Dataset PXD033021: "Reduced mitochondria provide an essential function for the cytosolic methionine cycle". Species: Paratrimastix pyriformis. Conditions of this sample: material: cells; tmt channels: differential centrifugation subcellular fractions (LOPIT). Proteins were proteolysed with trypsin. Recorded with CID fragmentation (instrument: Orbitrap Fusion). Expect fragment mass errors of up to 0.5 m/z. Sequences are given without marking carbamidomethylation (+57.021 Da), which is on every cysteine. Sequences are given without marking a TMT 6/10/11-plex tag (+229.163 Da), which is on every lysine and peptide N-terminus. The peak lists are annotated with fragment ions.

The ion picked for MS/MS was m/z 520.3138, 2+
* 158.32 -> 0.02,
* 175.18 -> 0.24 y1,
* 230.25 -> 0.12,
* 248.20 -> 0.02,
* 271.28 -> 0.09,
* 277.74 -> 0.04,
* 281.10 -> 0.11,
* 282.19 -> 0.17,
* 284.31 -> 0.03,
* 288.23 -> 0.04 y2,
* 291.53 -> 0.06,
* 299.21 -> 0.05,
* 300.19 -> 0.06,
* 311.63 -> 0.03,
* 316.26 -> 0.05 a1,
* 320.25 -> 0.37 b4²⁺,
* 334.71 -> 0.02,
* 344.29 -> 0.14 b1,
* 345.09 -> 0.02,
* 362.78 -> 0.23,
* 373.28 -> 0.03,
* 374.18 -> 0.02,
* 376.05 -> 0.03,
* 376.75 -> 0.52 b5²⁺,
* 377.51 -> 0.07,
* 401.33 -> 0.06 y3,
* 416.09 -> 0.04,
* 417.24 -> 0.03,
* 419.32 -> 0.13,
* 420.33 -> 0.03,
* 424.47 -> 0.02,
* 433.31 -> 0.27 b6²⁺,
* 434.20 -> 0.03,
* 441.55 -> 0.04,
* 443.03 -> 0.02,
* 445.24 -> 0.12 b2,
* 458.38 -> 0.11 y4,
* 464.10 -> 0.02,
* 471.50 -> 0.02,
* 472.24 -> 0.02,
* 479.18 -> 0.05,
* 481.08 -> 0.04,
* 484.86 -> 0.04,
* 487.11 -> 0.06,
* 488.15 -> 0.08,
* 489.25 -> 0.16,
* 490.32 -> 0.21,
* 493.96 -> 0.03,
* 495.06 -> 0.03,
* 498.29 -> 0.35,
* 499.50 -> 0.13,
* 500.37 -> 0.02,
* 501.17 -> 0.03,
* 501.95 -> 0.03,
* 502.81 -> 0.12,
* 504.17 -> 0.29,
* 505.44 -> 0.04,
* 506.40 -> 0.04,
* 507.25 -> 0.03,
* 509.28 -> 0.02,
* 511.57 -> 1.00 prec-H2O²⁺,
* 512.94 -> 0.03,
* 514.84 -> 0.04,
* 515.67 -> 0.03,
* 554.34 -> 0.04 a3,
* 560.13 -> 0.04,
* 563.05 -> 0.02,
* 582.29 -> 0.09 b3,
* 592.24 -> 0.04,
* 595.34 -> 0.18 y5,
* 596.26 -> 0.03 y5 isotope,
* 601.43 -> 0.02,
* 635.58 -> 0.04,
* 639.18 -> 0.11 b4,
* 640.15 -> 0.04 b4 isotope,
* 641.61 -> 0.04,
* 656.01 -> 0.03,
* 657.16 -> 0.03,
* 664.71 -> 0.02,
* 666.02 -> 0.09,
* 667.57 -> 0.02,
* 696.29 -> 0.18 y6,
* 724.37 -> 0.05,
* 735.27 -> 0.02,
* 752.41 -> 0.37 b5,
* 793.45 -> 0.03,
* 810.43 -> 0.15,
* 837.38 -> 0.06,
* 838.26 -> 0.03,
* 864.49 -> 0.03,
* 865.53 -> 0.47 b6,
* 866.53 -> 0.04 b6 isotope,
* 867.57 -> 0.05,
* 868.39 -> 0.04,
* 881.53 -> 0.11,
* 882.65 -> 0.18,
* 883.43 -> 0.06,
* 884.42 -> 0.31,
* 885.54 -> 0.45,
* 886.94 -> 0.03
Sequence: NTHGLIR
ID confidence: high
Modifications: only the fixed ones
Formula: C42[13C]4H79N14[15N]O12
Theoretical neutral mass: 1038.6137 Da
Precursor mass error: -0.6 ppm
Explained intensity: 45%
Bonds covered: 6 of 6
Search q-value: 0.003
Source protein: Importin subunit alpha-2 (PAPYR_2964, A0ABQ8UQL1)
Species: Paratrimastix pyriformis
Precursor neutral mass: 1038.613 Da
Termini: one end was not made by the enzyme
Residues the ladder does not order: none